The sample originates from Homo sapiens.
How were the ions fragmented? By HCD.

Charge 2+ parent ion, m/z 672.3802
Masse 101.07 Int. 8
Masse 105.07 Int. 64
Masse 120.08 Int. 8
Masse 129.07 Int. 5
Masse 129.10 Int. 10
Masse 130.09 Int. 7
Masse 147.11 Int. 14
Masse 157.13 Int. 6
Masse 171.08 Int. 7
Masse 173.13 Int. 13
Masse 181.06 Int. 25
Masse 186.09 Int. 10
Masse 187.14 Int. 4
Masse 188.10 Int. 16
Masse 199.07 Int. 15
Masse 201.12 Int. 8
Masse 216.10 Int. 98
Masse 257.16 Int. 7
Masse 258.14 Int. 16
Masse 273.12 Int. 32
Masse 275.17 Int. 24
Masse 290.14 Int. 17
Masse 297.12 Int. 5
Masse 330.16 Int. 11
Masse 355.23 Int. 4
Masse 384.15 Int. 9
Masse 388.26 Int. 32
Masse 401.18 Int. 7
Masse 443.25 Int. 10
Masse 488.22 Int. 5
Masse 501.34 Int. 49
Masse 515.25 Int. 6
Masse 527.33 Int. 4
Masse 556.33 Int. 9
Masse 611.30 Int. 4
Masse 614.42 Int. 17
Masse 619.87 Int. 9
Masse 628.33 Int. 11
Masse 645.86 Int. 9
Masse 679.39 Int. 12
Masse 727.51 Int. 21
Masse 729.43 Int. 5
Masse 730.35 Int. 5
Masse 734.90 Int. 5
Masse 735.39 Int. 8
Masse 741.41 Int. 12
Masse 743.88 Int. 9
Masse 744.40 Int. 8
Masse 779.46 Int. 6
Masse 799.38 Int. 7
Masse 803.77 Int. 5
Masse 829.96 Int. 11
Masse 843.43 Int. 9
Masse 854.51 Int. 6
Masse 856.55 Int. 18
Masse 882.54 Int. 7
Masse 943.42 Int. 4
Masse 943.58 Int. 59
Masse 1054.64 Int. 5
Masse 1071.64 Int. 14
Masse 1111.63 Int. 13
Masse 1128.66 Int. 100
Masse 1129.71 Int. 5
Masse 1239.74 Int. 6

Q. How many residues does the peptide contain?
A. 12 residues.

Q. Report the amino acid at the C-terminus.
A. K = lysine.

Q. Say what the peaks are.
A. y1+ at 147.11 | y2+ at 275.17 | y3+ at 388.26 | y4+ at 501.34 | y5+ at 614.42 | y6+ at 727.51 | y7+ at 856.55 | y8+ at 943.58 | y9+ at 1071.64 | y10+ at 1128.66 | b2+ at 216.10 | b3+ at 273.12 | b4+ at 401.18 | y1-H2O+ at 129.10 | y1-NH3+ at 130.09 | y2-H2O+ at 257.16 | y2-NH3+ at 258.14 | y10-NH3+ at 1111.63 | b2-NH3+ at 199.07 | b4-NH3+ at 384.15 | a2+ at 188.10 | int. QG at 186.09 | int. SEL at 330.16 | int. LLQ at 355.23 | immonium Q at 101.07

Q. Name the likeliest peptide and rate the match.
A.
* SQGQSELILLQK (prob. 99%)

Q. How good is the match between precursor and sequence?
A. Theoretical m/z 672.3801; mass error +0.2 ppm.

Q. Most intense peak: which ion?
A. m/z 1128.66, ion y10+, the last 10 residues (GQSELILLQK), charge 1+.

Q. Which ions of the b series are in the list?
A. b2, b3 and b4.

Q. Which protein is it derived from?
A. eIF5-mimic protein 1 (BZW2, Q9Y6E2), residues 334 to 345.